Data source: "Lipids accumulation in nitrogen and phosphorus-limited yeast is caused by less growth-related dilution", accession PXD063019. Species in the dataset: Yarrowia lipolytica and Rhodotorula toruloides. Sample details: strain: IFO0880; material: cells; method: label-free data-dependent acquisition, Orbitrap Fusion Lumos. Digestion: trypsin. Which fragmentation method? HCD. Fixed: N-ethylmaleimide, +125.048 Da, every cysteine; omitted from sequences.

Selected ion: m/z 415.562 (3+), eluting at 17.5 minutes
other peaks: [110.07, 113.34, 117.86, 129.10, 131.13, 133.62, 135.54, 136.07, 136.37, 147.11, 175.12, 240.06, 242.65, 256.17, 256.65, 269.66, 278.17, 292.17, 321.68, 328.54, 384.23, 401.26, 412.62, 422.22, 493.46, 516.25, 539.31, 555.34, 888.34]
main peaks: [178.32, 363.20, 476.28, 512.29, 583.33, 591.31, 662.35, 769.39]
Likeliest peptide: VRQQAADLTSR
Posterior probability: 0.99
Close rivals: none close
Modified residues: none; Backbone bonds with an ion: 8 of 10; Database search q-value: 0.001; Neutral mass: 1243.664 Da
Assignments:
y5: 591.31
y4: 476.28
y3: 363.20
b4: 512.29
b5: 583.33
y6: 662.35
b7: 769.39
y1: 175.12
y8-H2O^2+: 422.22
b4^2+: 256.65
b3: 384.23
b5^2+: 292.17
b2: 256.17